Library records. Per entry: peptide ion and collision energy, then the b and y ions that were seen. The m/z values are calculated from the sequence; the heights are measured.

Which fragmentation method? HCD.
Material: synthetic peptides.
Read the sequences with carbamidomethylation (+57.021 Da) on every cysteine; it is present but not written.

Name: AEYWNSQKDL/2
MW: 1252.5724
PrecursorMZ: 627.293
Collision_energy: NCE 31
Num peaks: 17
132.102 13 y1
201.087 100 b2
247.129 21 y2
364.150 38 b3
375.224 41 y3
445.722 4 y7++
503.282 11 y4
527.254 10 y8++
550.230 9 b4
590.314 34 y5
664.273 3 b5
704.357 65 y6
751.305 5 b6
890.437 53 y7
1053.500 46 y8
1122.485 10 b9
1182.543 2 y9

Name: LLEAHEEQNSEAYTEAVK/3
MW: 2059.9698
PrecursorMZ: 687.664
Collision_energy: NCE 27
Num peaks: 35
147.113 10 y1
227.175 31 b2
246.181 5 y2
317.218 8 y3
355.690 5 y6++
391.208 2 y7++
411.703 1 b7++
427.255 1 b4
446.261 9 y4
475.733 10 b8++
499.245 3 y9++
532.754 18 b9++
547.309 31 y5
556.267 1 y10++
564.314 3 b5
576.270 23 b10++
640.791 7 b11++
676.310 15 b12++
710.372 59 y6
781.409 100 y7
817.868 7 y14++
822.399 14 b7
853.387 5 y15++
910.452 45 y8
917.908 30 y16++
950.458 27 b8
957.939 1 b17++
974.450 11 y17++
997.484 22 y9
1064.501 12 b9
1111.527 8 y10
1151.533 5 b10
1280.575 2 b11
1351.612 3 b12
1368.628 2 y12

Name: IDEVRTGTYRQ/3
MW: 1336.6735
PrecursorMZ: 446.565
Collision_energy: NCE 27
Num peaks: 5
229.118 4 b2
441.233 1 y7++
490.767 10 y8++
555.289 31 y9++
612.802 100 y10++

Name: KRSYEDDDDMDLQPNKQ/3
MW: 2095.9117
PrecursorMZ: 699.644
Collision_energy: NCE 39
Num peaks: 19
147.076 85 y1
195.111 12 y3++
275.171 64 y2
285.203 10 b2
389.214 20 y3
390.188 10 b6++
447.701 15 b7++
486.267 100 y4
505.215 17 b8++
535.299 7 b4
562.728 44 b9++
664.341 29 b5
685.762 17 b11++
779.368 34 b6
842.437 7 y7
894.395 20 b7
1009.422 22 b8
1124.449 36 b9
1370.516 15 b11

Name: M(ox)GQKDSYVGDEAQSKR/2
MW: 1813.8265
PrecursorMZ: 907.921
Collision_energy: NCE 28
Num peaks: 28
175.119 37 y1
205.064 7 b2
303.214 5 y2
333.123 35 b3
390.246 14 y3
461.218 9 b4
518.305 9 y4
576.245 44 b5
589.342 19 y5
663.277 12 b6
718.384 53 y6
741.863 28 y13++
805.892 16 y14++
826.340 12 b7
833.411 12 y7
834.403 14 y15++
890.433 100 y8
925.408 26 b8
982.430 5 b9
989.501 47 y9
1097.457 26 b10
1152.564 23 y10
1226.499 5 b11
1239.596 49 y11
1354.623 42 y12
1425.595 2 b13
1482.718 14 y13
1640.722 9 b15

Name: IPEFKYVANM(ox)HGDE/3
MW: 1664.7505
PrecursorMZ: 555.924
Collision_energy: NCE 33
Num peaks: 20
148.060 42 y1
211.144 12 b2
263.087 12 y2
320.109 6 y3
340.187 2 b3
395.145 4 y7++
444.679 2 y8++
457.168 42 y4
590.259 19 y10++
604.203 12 y5
615.350 4 b5
663.793 40 y11++
718.246 29 y6
728.314 35 y12++
776.840 100 y13++
789.283 63 y7
888.352 29 y8
1051.415 35 y9
1179.510 8 y10
1326.578 6 y11